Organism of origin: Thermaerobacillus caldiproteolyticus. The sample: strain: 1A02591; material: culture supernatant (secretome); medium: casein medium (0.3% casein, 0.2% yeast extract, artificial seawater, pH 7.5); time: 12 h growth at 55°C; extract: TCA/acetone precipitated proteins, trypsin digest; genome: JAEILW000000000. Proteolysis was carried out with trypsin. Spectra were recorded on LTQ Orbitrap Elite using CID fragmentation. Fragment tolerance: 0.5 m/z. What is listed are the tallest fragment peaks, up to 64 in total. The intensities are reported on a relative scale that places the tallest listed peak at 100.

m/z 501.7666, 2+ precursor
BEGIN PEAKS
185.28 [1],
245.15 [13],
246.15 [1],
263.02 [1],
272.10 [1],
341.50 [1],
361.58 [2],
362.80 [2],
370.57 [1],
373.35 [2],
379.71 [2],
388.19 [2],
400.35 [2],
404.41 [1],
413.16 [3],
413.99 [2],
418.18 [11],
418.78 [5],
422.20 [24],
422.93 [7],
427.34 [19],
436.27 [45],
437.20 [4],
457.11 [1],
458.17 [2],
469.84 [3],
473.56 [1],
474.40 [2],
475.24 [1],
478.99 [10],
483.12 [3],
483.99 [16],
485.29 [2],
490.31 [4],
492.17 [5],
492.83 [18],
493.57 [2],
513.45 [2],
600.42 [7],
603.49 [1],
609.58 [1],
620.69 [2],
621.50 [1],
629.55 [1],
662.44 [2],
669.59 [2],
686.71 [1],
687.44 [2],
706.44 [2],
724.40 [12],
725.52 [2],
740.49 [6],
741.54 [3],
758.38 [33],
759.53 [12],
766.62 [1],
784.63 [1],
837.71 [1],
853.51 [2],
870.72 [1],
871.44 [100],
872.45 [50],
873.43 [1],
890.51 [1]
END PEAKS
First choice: FDHLSSALL - 99%
Mods: none
Mass error: +0.4 ppm
Share of listed intensity explained: 67%
Backbone bonds with an ion: 6 of 8
Observed mass: 1001.519 Da
Peptide ends: one end was not made by the enzyme
Peak identities:
BEGIN PEAKS
185.28 [1] <?>,
245.15 [13] <b2-H2O or y2>,
246.15 [1] <?>,
263.02 [1] <?>,
272.10 [1] <?>,
341.50 [1] <?>,
361.58 [2] <?>,
362.80 [2] <?>,
370.57 [1] <?>,
373.35 [2] <?>,
379.71 [2] <?>,
388.19 [2] <?>,
400.35 [2] <?>,
404.41 [1] <?>,
413.16 [3] <?>,
413.99 [2] <?>,
418.18 [11] <?>,
418.78 [5] <?>,
422.20 [24] <?>,
422.93 [7] <?>,
427.34 [19] <b8-H2O^2>,
436.27 [45] <b8^2>,
437.20 [4] <?>,
457.11 [1] <?>,
458.17 [2] <?>,
469.84 [3] <?>,
473.56 [1] <?>,
474.40 [2] <?>,
475.24 [1] <?>,
478.99 [10] <?>,
483.12 [3] <?>,
483.99 [16] <?>,
485.29 [2] <a4>,
490.31 [4] <y5>,
492.17 [5] <?>,
492.83 [18] <precursor-H2O^2>,
493.57 [2] <?>,
513.45 [2] <?>,
600.42 [7] <b5>,
603.49 [1] <?>,
609.58 [1] <?>,
620.69 [2] <?>,
621.50 [1] <?>,
629.55 [1] <?>,
662.44 [2] <?>,
669.59 [2] <?>,
686.71 [1] <?>,
687.44 [2] <b6>,
706.44 [2] <?>,
724.40 [12] <?>,
725.52 [2] <?>,
740.49 [6] <y7>,
741.54 [3] <y7 isotope>,
758.38 [33] <b7>,
759.53 [12] <b7 isotope>,
766.62 [1] <?>,
784.63 [1] <?>,
837.71 [1] <?>,
853.51 [2] <b8-H2O>,
870.72 [1] <?>,
871.44 [100] <b8>,
872.45 [50] <b8 isotope>,
873.43 [1] <?>,
890.51 [1] <?>
END PEAKS